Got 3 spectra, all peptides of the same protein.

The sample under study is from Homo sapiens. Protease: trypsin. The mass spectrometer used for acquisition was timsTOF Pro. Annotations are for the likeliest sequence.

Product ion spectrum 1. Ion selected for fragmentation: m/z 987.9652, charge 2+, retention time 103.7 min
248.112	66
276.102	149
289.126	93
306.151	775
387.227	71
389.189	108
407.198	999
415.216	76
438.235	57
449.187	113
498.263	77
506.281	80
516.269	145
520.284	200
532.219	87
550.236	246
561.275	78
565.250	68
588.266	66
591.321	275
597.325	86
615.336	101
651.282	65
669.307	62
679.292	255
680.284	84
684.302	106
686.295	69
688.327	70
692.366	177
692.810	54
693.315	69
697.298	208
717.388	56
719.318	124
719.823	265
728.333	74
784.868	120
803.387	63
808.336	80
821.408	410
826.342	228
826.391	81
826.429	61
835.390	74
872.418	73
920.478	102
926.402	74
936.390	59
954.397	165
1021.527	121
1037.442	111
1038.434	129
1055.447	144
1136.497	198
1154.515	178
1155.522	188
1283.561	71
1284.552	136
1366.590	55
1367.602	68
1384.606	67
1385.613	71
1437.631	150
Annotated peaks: {"y2": 306.151, "y3": 407.198, "y4": 520.284, "y5": 591.321, "y6": 692.366, "y7": 821.408, "y8": 920.478, "y9": 1021.527, "b3": 449.187, "b4": 550.236, "b5": 697.298, "b6": 826.342, "b7": 954.397, "b8": 1055.447, "b9": 1154.515, "b10": 1283.561, "b11": 1384.606, "y3-H2O": 389.189, "y7-H2O": 803.387, "b4-H2O": 532.219, "b5-H2O": 679.292, "b6-H2O": 808.336, "b7-H2O": 936.390, "b8-H2O": 1037.442, "b8-NH3": 1038.434, "b9-H2O": 1136.497, "b11-H2O": 1366.590, "b11-NH3": 1367.602, "b12-H2O": 1437.631, "a5": 669.307, "a7": 926.402, "int(TC(pam))": 276.102, "int(TAIT)": 387.227, "b9 13C": 1155.522, "b11 13C": 1385.613}
Ranked matches:
  FDWTFEQTVETAITC(pam)L	0.99

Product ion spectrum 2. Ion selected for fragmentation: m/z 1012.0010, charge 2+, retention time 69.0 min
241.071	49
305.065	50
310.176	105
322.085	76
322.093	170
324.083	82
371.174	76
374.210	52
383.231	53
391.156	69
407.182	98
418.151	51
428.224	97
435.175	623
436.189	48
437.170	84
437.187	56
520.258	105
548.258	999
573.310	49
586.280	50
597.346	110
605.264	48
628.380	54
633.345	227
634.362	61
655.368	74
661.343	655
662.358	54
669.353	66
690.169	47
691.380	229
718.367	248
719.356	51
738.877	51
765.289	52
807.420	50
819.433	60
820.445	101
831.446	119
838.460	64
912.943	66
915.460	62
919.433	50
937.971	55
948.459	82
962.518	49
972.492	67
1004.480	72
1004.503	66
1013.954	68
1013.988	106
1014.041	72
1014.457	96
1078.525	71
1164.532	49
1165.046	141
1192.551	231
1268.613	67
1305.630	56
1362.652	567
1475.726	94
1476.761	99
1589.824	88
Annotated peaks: {"y2": 310.176, "y5": 634.362, "y6": 691.380, "y7": 819.433, "y10": 1192.551, "y11": 1305.630, "y12": 1362.652, "y13": 1475.726, "b2": 322.093, "b3": 435.175, "b4": 548.258, "b5": 661.343, "b6": 718.367, "b7": 831.446, "b3-CH4SO": 371.174, "b5-CH4SO": 597.346, "b11-CH4SO": 1268.613, "a3": 407.182, "a5": 633.345, "int(M(ox)IL)": 374.210}
Ranked matches:
  C(pam)M(ox)ILIGIDEEQGPQVYK	0.99

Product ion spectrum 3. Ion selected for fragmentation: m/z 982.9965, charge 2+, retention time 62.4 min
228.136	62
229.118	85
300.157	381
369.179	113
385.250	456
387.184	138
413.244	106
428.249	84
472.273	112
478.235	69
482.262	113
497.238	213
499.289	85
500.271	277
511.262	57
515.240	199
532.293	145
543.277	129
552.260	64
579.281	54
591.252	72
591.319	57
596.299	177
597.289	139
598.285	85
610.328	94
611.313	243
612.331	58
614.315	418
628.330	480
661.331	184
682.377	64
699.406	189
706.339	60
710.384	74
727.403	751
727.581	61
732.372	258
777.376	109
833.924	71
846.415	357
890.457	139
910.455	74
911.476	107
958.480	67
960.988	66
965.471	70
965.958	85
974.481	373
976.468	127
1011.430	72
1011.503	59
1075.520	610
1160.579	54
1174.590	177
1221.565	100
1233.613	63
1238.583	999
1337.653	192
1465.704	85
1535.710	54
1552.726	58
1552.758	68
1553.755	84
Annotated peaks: {"y3": 385.250, "y4": 532.293, "y5": 661.331, "y6": 732.372, "y7": 846.415, "y8": 974.481, "y9": 1075.520, "y10": 1238.583, "y11": 1337.653, "y12": 1465.704, "y13": 1552.758, "b3": 300.157, "b4": 413.244, "b5": 500.271, "b6": 628.330, "b7": 727.403, "b8": 890.457, "b11": 1233.613, "y10-CH4SO": 1174.590, "y10-NH3": 1221.565, "y13-NH3": 1535.710, "b5-H2O": 482.262, "b6-H2O": 610.328, "b6-NH3": 611.313, "b7-NH3": 710.384, "a7": 699.406, "int(QV)": 228.136, "int(DI)": 229.118, "int(ISQV)": 428.249, "y13 13C": 1553.755}
Ranked matches:
  IADISQVYTQNAEM(ox)RPL	0.95

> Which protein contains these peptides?
Proteasome subunit alpha type-6 (PSMA6, P60900).

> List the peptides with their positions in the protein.
IADISQVYTQNAEMRPL (118-134), CMILIGIDEEQGPQVYK (137-153), FDWTFEQTVETAITCL (187-202).

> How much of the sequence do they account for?
Residues covered: 50; residues in the protein: 246; coverage: 20%.